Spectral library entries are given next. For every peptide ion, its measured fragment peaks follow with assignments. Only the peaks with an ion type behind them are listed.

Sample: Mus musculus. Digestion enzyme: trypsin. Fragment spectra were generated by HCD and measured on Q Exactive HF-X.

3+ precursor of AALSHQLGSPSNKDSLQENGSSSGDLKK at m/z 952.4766
	225.098 / 142 = internal SH
	242.185 / 160 = internal LK
	256.165 / 137 = b3
	266.125 / 141 = internal HQ
	275.207 / 319 = y2
	325.187 / 56 = b4-18
	343.198 / 97 = b4
	353.157 / 101 = internal SHQ
	388.291 / 631 = y3
	452.261 / 292 = a5
	462.246 / 256 = b5-18
	466.242 / 91 = internal LSHQ
	480.256 / 419 = b5
	503.316 / 58 = y4
	560.336 / 122 = y5
	580.321 / 65 = a6
	590.304 / 87 = b6-18
	608.314 / 1000 = b6
	625.302 / 70 = y12^2
	647.374 / 134 = y6
	693.404 / 88 = a7
	703.853 / 338 = b14^2
	721.398 / 877 = b7
	734.403 / 201 = y7
	778.421 / 263 = b8
	847.440 / 403 = b9-18
	865.451 / 782 = b9
	878.457 / 426 = y9
	1039.500 / 252 = y20^2
	1059.506 / 197 = y21-17^2
	1068.015 / 886 = y21^2
	1121.542 / 715 = y11
	1124.560 / 713 = y22^2
	1180.076 / 454 = y23-17^2
	1234.574 / 428 = b25^2
	1249.599 / 584 = y12
	1291.618 / 302 = y25-18^2
	1300.637 / 155 = y25^2
	1362.683 / 190 = y13
	1406.691 / 91 = b14
	1432.687 / 62 = y14-17
	1449.718 / 412 = y14
	1546.735 / 43 = y15-18
	1547.721 / 60 = y15-17
	1564.744 / 290 = y15
	1606.807 / 84 = b16
Match probability: 0.99